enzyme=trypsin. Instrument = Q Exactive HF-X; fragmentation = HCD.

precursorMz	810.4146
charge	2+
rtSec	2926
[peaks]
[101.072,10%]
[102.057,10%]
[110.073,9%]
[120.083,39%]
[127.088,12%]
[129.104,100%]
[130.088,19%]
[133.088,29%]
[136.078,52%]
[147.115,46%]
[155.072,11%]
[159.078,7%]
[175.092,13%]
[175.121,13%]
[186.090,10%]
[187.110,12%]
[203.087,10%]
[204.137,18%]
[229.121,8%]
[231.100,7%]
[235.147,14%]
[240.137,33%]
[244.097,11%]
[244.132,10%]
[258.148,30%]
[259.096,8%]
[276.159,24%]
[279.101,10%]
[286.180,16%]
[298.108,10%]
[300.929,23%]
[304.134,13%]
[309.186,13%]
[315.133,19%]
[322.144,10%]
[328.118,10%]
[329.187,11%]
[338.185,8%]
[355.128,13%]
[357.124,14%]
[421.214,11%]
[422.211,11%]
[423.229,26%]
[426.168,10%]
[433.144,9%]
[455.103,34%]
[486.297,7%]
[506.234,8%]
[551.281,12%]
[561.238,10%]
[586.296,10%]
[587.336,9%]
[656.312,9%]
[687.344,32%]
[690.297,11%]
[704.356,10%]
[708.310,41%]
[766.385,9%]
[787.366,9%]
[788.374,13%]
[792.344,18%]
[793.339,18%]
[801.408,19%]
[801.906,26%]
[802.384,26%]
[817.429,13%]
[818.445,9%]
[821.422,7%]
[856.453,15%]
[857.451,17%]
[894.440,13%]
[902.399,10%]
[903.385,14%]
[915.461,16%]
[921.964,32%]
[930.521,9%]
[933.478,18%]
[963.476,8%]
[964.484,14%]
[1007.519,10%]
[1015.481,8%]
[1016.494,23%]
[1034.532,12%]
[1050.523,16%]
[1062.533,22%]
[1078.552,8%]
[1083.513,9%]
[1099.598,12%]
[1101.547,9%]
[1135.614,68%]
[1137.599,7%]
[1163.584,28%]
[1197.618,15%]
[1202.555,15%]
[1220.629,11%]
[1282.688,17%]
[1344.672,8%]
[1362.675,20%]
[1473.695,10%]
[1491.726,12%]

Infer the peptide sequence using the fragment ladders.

For the precursor at m/z 810.4146 in charge state 2+, the neutral mass is 1618.815 Da.

y fragments, read from the C-terminus, starting with one water and one proton (19.018):
y1 147.115: +128.097 = K
y2 276.159: +129.044 = E
y3 423.229: +147.070 = F
y4 586.296: +163.067 = Y
y5 687.344: +101.048 = T
y6 802.384: +115.040 = D
y7 915.461: +113.077 = L/I
y8 1062.533: +147.072 = F
y9 1163.584: +101.051 = T
y11 1362.675: +199.091 = a gap (could be A + Q, in either order)
y12 1491.726: +129.051 = E
Taking the last y ion from MH+ leaves 128.10 = K

The b ions, taken from the N-terminus, build up from a proton (1.007):
b2 258.148: +257.141 = a gap (could be E + K, or R + T, in either order)
b3 329.187: +71.039 = A
b 818.445: +489.258 = a gap (residues unknown)
b 933.478: +115.033 = D
b 1034.532: +101.054 = T
b 1344.672: +310.140 = a gap (could be F + Y, in either order)
b 1473.695: +129.023 = E
Interval from the last b ion to the full peptide (MH+ less H2O): 128.12 = K

The complement of y 1163.584 lies 128.06 from b 329.187: Q

The matched peptide is KEAQTFIDTYFEK, calculated mass 1618.788 Da. Note that the steps do not separate L from I.

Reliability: firm
Assigned peaks: y1-H2O = 129.10, Imm-Y = 136.08, y1 = 147.12, Imm-F = 120.08, b2-H2O = 240.14, y5 = 687.34, b2 = 258.15, y9 = 1163.58, y3 = 423.23, y6 = 802.38, prec-NH3^2 = 801.91, y2 = 276.16, y8 = 1062.53, y11 = 1362.68, y1-NH3 = 130.09, prec-H2O^2 = 801.41, b8 = 933.48, y7 = 915.46, b9 = 1034.53, y12 = 1491.73, b3 = 329.19, b12 = 1473.70, Imm-E = 102.06, Imm-Q = 101.07, y4 = 586.30, b7 = 818.45, b11 = 1344.67